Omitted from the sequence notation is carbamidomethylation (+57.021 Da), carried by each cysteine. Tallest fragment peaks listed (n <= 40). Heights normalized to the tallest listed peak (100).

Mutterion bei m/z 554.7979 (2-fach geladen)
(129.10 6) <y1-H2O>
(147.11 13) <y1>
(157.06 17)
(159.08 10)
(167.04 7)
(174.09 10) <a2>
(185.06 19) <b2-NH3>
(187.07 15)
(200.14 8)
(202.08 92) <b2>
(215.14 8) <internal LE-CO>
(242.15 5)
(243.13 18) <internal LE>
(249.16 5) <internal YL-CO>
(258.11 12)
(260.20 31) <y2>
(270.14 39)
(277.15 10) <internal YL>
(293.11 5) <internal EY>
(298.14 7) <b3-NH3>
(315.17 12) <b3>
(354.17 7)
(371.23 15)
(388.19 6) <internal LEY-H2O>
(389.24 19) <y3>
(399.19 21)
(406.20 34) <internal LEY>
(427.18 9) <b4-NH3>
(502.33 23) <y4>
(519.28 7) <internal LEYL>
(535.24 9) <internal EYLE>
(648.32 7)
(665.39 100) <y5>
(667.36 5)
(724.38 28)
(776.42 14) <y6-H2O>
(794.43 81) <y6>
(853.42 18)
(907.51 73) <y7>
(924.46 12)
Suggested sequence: SNLEYLELK
Posterior probability: 99%
Theoretical neutral mass: 1107.5812 Da
Precursor mass error: +0.1 ppm
Cleavages seen: 7 of 8
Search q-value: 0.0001
Protein: U3 small nucleolar RNA-associated protein 14 homolog B (LOC113507675, A0A7E5WZR5)
Taxon: Trichoplusia ni
Neutral mass: 1107.581 Da
Residues the ladder does not order: S1-N2

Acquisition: Species in the dataset: Spodoptera frugiperda and Trichoplusia ni. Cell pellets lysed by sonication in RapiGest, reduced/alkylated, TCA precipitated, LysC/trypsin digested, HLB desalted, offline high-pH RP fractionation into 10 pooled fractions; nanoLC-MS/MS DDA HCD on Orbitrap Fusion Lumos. Conditions of this sample: strain: High Five; material: cells; extract: tryptic peptides, high pH reversed-phase prefractionated; method: MaxQuant Andromeda peak list, HCD FTMS. Enzymatic digestion was performed using trypsin. Fragment m/z values are singly charged equivalents where a charge could be assigned, and as recorded otherwise.